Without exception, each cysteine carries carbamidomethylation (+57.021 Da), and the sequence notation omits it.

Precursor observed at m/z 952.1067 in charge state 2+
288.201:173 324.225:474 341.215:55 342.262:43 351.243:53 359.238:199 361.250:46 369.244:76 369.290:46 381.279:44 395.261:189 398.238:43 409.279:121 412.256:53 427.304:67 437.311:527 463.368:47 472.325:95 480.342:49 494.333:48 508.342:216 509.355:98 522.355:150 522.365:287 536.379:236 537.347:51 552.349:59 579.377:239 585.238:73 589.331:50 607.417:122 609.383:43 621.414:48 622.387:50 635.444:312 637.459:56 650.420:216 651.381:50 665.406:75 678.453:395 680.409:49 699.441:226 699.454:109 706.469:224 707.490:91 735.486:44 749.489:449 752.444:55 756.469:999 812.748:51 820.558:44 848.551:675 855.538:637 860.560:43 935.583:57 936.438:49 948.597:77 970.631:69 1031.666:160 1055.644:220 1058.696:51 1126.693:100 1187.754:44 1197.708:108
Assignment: unidentified

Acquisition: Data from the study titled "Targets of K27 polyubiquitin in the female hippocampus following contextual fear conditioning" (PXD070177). Sampled organism(s): Rattus norvegicus. Sample details: strain: Sprague-Dawley; material: dorsal hippocampus CA1; extract: K27 polyubiquitin immunoprecipitation; sex: female. Enzyme: trypsin. Instrument used: Bruker Daltonics timsTOF series.